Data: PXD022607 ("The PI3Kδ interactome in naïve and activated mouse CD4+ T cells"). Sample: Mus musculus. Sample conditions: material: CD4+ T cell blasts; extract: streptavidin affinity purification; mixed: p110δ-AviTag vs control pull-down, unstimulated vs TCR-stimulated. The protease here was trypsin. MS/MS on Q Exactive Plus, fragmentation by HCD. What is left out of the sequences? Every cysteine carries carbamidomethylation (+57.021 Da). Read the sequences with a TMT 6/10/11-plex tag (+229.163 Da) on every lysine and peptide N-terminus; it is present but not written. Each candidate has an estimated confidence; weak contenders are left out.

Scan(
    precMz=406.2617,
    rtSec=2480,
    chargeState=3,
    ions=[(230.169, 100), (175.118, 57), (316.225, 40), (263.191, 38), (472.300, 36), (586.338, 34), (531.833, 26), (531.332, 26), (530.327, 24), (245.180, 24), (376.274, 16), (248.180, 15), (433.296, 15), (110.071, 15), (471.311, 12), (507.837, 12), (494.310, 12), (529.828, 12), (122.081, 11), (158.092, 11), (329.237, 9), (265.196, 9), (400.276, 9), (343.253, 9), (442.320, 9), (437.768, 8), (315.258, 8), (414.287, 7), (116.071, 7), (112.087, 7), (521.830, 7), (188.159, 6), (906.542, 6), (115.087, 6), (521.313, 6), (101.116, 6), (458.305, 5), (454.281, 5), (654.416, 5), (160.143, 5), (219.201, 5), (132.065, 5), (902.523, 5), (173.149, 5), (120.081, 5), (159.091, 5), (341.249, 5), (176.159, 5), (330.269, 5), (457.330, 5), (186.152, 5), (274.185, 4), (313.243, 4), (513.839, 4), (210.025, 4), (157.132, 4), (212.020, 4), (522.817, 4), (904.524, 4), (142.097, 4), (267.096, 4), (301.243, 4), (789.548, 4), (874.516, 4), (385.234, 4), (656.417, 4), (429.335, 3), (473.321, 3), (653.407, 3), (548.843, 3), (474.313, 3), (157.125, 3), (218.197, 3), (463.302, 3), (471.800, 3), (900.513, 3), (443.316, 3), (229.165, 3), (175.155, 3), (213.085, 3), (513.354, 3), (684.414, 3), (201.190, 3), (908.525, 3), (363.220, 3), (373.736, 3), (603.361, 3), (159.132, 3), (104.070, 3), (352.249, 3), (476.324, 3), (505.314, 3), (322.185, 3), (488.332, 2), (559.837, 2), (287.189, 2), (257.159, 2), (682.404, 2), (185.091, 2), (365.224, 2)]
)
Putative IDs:
1) LGADKVR, probability 98%
Modified residues: only the fixed ones; Formula: C48[13C]8H99N13[15N]2O14; Calculated mass: 1215.7705 Da; Mass error: -5.9 ppm; Matched intensity: 40%; Neutral mass: 1215.763 Da; Order taken from the database: none
Ions assigned:
175.118	y1 +R
274.185	y2 +V
316.225	y3++ +K
373.736	y4++ +D
437.768	y6++ +GA
343.253	b1 +L
400.276	b2 +G
471.311	b3 +A
586.338	b4 +D
472.300	b5++ +K
521.830	b6++ +V
158.092	y1-NH3
257.159	y2-NH3
365.224	y4-NH3++
315.258	a1
443.316	a3
112.087	R-NH3 immonium
230.169	intact tag